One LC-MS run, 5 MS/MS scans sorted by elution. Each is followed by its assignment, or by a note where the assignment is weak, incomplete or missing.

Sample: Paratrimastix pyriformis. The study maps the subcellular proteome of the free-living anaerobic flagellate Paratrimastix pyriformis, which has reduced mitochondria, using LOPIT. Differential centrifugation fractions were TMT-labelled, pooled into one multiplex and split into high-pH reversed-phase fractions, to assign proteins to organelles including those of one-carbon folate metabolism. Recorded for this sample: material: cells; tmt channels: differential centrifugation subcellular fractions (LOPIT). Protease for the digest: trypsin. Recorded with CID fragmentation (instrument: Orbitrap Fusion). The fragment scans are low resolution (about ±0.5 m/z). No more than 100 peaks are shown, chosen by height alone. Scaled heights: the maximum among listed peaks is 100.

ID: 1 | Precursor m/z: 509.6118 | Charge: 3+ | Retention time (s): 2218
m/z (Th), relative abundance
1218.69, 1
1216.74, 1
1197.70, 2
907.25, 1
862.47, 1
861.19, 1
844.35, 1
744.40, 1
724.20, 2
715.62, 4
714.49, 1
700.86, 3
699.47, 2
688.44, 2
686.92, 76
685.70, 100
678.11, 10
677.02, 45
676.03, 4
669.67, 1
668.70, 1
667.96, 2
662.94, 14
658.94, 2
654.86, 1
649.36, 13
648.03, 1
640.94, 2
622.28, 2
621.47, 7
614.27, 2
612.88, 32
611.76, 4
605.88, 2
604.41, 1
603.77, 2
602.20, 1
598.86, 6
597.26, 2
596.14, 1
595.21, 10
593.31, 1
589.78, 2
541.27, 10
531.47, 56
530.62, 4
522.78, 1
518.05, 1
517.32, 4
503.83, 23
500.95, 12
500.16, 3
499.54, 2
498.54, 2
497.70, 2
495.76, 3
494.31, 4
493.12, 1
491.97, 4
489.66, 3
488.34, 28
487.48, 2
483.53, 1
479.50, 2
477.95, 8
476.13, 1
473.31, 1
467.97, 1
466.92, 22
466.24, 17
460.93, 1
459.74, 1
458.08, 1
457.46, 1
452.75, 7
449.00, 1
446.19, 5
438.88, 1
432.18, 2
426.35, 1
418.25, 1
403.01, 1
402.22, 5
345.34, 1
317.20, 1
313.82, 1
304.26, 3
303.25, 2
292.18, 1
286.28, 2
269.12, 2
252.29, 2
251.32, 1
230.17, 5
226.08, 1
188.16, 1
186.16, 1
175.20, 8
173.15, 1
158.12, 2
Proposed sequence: [+229.1629]-SEK[+229.1629]EEYQR 98%
Modified residues: a TMT 6/10/11-plex tag on the N-terminus and a TMT 6/10/11-plex tag on K3 | Chemical formula: C60[13C]8H109N15[15N]2O22 | Theoretical neutral mass: 1525.8142 Da | Precursor error: -0.4 ppm | Neutral mass: 1525.814 Da
Identified fragments: 531.47 b5^2, 677.02 b7^2, 612.88 b6^2, 503.83 precursor-H2O^3, 466.92 b4^2, 466.24 y3, 541.27 y6^2, 595.21 y4, 175.20 y1, 402.22 b3^2, 446.19 b2, 667.96 b7-H2O^2, 596.14 y4 M+1

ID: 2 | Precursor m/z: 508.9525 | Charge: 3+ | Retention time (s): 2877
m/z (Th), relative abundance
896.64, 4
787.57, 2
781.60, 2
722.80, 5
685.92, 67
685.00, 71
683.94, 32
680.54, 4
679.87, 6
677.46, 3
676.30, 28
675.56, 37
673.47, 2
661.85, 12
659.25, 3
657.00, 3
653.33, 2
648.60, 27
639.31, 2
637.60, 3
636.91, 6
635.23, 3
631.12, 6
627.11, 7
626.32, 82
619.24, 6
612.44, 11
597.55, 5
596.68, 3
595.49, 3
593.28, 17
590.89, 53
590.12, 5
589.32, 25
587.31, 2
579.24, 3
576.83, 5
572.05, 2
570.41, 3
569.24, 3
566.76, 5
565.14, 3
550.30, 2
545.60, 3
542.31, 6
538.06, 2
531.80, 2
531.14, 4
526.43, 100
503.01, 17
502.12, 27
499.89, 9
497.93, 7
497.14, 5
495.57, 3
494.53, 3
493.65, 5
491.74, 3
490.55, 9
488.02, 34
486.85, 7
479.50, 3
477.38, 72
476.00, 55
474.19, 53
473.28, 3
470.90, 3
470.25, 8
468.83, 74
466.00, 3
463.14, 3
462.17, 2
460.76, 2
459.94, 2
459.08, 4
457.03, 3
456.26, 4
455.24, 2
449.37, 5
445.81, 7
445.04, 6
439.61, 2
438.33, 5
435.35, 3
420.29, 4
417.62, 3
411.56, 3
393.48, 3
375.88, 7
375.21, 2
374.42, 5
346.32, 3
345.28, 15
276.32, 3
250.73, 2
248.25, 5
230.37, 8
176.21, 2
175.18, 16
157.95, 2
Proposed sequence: [+229.1629]-YK[+229.1629]ADDEAVR 95%
Modified residues: a TMT 6/10/11-plex tag on the N-terminus and a TMT 6/10/11-plex tag on K2 | Chemical formula: C61[13C]8H111N15[15N]2O21 | Theoretical neutral mass: 1523.8350 Da | Precursor error: +0.5 ppm | Neutral mass: 1523.836 Da
Identified fragments: 526.43 b5^2, 626.32 b7^2, 468.83 b4^2, 474.19 y4, 590.89 b6^2, 676.30 b8^2, 589.32 y5, 175.18 y1, 345.28 y3, 590.12 y5 M+1

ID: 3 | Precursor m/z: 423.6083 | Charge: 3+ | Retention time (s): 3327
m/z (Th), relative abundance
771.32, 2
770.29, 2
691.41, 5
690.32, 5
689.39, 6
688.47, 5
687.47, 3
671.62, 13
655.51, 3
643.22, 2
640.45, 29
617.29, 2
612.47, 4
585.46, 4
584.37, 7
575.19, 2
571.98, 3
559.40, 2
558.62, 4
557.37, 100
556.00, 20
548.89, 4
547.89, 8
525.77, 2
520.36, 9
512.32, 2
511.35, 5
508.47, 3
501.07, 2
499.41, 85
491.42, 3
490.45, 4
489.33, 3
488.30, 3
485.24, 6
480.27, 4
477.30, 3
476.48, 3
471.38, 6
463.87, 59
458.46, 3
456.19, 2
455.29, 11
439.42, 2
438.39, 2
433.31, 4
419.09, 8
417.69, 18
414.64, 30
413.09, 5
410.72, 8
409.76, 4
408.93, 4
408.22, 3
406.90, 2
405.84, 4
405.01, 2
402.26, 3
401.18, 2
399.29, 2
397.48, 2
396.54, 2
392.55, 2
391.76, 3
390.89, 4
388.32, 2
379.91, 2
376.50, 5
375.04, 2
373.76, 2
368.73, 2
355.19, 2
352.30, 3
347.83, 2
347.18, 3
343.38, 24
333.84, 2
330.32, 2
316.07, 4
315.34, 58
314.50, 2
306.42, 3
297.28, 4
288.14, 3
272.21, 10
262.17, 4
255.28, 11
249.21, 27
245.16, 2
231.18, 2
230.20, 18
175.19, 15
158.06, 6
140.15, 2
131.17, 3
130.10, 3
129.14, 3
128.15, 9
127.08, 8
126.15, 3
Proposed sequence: [+229.1629]-LPAEK[+229.1629]PR 65%
Neutral mass: 1267.803 Da
Identified fragments: 499.41 b5^2, 463.87 y6^2, 315.34 a1, 640.45 b4, 343.38 b1, 417.69 precursor-H2O^3, 175.19 y1, 255.28 y2-NH3, 272.21 y2, 547.89 b6^2, 511.35 b3, 512.32 b3 M+1

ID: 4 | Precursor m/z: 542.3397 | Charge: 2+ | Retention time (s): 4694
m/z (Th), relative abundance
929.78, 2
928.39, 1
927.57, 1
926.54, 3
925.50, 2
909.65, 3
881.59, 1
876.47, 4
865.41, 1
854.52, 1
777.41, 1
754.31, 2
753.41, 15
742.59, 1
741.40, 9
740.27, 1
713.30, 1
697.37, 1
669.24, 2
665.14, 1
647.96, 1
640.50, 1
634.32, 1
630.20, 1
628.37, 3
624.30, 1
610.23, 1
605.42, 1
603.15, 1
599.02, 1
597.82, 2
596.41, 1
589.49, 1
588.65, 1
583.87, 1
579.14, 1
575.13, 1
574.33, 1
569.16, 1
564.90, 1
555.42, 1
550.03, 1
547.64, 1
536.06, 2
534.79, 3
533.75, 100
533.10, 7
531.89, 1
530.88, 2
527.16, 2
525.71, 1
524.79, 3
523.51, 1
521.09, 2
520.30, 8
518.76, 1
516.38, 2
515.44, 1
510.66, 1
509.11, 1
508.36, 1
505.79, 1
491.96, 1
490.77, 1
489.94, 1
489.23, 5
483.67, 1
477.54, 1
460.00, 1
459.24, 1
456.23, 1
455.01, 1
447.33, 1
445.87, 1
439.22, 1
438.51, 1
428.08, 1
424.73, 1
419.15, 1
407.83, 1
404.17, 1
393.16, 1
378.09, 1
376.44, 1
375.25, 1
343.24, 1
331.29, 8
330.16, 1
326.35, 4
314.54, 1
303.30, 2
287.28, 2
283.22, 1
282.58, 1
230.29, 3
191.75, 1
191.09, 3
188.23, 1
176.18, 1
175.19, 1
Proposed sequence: [+229.1629]-TPSLLPAR 65%
Neutral mass: 1082.665 Da
Identified fragments: 533.75 precursor-H2O^2, 753.41 y7, 741.40 b5, 331.29 b1, 326.35 y3-NH3, 909.65 b7, 628.37 b4, 303.30 a1, 754.31 y7 M+1, 742.59 b5 M+1

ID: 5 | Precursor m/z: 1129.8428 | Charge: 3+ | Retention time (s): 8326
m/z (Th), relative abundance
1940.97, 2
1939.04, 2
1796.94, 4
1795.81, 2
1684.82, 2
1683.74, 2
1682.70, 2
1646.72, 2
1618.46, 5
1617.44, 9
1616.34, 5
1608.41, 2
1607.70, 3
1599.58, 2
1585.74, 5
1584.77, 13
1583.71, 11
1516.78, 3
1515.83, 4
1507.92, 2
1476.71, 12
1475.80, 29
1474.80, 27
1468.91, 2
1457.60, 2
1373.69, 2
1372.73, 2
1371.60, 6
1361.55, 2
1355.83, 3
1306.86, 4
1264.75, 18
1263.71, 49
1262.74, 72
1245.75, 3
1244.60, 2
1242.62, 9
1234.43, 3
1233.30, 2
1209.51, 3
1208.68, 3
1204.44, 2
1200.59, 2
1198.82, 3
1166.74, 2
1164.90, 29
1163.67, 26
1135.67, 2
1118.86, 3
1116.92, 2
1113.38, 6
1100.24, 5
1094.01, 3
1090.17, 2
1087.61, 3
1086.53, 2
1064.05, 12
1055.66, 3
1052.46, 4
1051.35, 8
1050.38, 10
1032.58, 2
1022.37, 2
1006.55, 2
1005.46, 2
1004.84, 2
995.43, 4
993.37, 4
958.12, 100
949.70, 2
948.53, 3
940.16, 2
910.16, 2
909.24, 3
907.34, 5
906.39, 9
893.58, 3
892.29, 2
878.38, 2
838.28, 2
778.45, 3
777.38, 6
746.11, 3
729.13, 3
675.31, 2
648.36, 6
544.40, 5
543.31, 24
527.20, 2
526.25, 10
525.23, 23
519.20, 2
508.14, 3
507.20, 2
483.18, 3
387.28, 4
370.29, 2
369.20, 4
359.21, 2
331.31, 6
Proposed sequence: [+229.1629]-EC[+57.0215]EEESGIVPDGNC[+57.0215]MAYLGEFIDPDRR 99%
Modified residues: a TMT 6/10/11-plex tag on the N-terminus, carbamidomethylation on C2 and carbamidomethylation on C14 | Chemical formula: C139[13C]4H220N37[15N]O51S3 | Theoretical neutral mass: 3386.5056 Da | Precursor error: +0.3 ppm | Neutral mass: 3386.507 Da
Identified fragments: 1262.74 b9, 1263.71 b9 M+1, 1475.80 b11 M+1, 1474.80 b11, 1163.67 b8, 543.31 y4, 525.23 y4-H2O, 1050.38 b7, 526.25 y4-H2O M+1, 906.39 b5, 1051.35 b7 M+1, 648.36 b3, 777.38 b4, 1113.38 y19^2, 907.34 b5 M+1, 544.40 y4 M+1, 993.37 b6, 1087.61 y9-NH3, 778.45 b4 M+1, 1244.60 b9-H2O, 519.20 b2, 359.21 b1